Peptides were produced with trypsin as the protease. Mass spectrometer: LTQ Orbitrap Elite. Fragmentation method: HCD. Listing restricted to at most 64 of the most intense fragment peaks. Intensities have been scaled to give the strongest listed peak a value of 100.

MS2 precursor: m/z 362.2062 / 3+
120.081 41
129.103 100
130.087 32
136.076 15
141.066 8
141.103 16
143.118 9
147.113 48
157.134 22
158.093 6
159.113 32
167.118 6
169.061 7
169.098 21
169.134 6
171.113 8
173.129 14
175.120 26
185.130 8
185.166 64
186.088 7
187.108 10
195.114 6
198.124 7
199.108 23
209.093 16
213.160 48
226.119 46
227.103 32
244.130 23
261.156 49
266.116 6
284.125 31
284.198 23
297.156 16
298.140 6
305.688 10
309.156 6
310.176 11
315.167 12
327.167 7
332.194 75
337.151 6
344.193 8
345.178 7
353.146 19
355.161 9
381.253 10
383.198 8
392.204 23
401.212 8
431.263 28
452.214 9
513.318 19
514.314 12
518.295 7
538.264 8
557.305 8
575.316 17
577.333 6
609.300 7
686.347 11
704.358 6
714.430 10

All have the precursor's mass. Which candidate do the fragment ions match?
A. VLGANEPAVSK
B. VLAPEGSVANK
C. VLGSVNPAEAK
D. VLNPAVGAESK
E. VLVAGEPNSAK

Answer: B

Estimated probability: 0.99
Interpreted peaks: 129.103 y_1-H2O; 332.194 y_3; 185.166 a_2; 261.156 y_2; 147.113 y_1; 213.160 b_2; 130.087 y_1-NH3; 227.103 PE internal; 159.113 SV-CO internal; 284.125 PEG internal; 431.263 y_4; 392.204 y_8-H2O²⁺; 199.108 PE-CO internal; 244.130 y_2-NH3; 284.198 b_3; 157.134 LA-CO internal; 169.098 AP internal; 575.316 y_6; 141.103 AP-CO internal; 209.093 PE-H2O internal; 315.167 y_3-NH3; 686.347 y_7-H2O; 381.253 b_4; 187.108 SV internal; 355.161 APEG internal; 143.118 VA-CO internal; 557.305 y_6-H2O; 171.113 VA internal; 185.130 LA internal; 401.212 y_8²⁺; 186.088 AN internal; 518.295 y_5; 158.093 AN-CO internal; 704.358 y_7; 266.116 PEG-H2O internal; 298.140 APE internal